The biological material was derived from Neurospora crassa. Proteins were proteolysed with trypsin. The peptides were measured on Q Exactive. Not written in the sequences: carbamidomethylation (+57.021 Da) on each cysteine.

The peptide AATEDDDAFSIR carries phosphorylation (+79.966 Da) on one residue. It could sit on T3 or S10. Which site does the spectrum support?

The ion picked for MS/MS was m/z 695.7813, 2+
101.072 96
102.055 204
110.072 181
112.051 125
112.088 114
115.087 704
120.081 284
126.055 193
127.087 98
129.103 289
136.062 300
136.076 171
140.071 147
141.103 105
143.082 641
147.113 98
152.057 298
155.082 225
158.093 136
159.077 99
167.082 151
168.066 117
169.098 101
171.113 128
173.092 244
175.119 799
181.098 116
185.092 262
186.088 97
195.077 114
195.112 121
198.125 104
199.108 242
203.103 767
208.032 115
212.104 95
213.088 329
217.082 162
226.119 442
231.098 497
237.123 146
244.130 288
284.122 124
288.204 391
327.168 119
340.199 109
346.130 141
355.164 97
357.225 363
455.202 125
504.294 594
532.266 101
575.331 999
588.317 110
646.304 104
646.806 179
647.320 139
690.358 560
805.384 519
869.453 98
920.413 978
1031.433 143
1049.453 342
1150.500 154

Localization to S10 is in line with b(3) at 244.130 and y(3) at 455.202; localization to T3 is not. Answer: S10 (AATEDDDAFS(+79.97)IR).

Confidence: 0.99
Ion assignments: 575.331 y(5)-H3PO4, 920.413 y(8)-H3PO4, 175.119 y(1), 203.103 int TE-CO, 115.087 a(2), 143.082 b(2), 504.294 y(4)-H3PO4, 690.358 y(6)-H3PO4, 805.384 y(7)-H3PO4, 231.098 int TE, 226.119 b(3)-H2O, 288.204 y(2), 357.225 y(3)-H3PO4, 1049.453 y(9)-H3PO4, 213.088 int TE-H2O, 244.130 b(3), 120.081 imm. F, 173.092 int AT, 155.082 int AT-H2O, 102.055 imm. E, 1150.500 y(10)-H3PO4, 158.093 y(1)-NH3, 455.202 y(3), 112.088 imm. R-NH3, 355.164 b(4)-H2O